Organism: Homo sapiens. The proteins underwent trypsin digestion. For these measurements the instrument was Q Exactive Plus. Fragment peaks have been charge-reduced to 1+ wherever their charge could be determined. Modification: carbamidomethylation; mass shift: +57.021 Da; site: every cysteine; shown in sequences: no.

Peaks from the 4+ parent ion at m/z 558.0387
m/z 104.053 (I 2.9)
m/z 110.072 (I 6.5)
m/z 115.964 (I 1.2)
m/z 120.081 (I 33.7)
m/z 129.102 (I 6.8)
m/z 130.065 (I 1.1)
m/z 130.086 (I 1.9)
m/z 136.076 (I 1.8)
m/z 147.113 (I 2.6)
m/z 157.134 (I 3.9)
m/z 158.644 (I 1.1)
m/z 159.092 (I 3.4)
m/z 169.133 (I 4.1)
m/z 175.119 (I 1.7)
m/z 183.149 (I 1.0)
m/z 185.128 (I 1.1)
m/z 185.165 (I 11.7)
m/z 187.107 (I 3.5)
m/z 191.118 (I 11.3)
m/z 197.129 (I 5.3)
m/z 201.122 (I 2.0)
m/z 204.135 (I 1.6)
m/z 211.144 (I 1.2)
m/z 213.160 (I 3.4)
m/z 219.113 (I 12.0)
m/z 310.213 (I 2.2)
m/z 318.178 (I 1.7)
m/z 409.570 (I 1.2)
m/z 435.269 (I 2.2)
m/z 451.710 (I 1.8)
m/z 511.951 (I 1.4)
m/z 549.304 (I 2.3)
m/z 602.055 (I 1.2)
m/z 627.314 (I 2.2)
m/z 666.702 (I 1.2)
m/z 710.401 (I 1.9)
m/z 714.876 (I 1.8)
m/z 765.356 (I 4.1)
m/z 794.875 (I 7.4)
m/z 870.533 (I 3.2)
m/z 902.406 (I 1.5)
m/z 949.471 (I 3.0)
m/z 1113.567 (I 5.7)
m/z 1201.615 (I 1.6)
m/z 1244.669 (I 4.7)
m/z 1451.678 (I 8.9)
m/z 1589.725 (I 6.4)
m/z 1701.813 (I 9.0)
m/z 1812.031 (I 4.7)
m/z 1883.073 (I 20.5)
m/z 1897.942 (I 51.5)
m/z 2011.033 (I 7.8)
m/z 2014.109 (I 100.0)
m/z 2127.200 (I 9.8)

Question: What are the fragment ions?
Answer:
| m/z | ion |
|---|---|
| 147.113 | y1 |
| 204.135 | y2 |
| 318.178 | y3 |
| 765.356 | y7 |
| 902.406 | y8 |
| 451.710 | y8++ |
| 1451.678 | y13 |
| 794.875 | y14++ |
| 1701.813 | y15 |
| 1897.942 | y17 |
| 949.471 | y17++ |
| 2011.033 | y18 |
| 219.113 | b2 |
| 129.102 | y1-H2O |
| 130.086 | y1-NH3 |
| 187.107 | y2-NH3 |
| 191.118 | a2 |
| 157.134 | int AL-CO |
| 169.133 | int PV-CO |
| 183.149 | int LP-CO |
| 185.128 | int AL |
| 185.165 | int VL-CO |
| 197.129 | int PV |
| 201.122 | int SI |
| 211.144 | int LP |
| 213.160 | int VL |
| 310.213 | int LPV |
| 104.053 | imm. M |
| 110.072 | imm. H |
| 120.081 | imm. F |

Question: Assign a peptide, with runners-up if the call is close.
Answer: FALPVLHGFITMHSCSINGK (99%)

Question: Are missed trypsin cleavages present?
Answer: Count: 0.

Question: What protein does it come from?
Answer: Phosphatidylinositol-3-phosphatase SAC1 (SACM1L, Q9NTJ5), residues 185 to 204.

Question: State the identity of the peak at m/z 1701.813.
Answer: What appears at m/z 1701.813 is y15, namely the last 15 residues (LHGFITMHSCSINGK), charge 1+.